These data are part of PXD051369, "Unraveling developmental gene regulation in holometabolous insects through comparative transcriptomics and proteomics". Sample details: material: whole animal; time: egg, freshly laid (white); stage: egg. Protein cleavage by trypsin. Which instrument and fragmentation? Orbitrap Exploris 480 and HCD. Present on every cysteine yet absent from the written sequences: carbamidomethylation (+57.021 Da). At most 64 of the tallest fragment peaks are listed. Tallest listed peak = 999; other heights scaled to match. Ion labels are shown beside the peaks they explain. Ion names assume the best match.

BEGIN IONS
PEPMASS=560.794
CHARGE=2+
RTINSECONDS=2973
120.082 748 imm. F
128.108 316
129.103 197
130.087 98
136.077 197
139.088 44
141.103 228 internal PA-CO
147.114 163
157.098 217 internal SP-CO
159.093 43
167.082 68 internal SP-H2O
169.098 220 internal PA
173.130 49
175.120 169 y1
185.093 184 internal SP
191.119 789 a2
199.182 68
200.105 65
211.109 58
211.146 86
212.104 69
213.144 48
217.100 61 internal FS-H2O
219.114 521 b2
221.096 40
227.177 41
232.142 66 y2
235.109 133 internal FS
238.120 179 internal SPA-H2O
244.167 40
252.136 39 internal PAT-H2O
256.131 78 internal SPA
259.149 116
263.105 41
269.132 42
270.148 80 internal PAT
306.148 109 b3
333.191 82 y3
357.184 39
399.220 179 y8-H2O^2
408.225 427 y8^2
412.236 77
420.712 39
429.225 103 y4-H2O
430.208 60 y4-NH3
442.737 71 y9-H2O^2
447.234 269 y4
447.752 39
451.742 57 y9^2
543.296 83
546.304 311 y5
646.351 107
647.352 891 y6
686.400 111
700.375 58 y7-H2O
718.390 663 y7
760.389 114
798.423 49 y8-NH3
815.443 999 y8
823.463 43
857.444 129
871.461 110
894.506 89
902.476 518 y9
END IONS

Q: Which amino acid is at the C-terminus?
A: Arginine, i.e. R.

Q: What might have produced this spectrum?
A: AFSPATVNTGR - 0.99

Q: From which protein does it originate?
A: Transport protein Sec61 alpha subunit (733068, Q19AA9), residues 195 to 205 (other genes whose proteins hold it: 1).

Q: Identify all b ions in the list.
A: b2 and b3.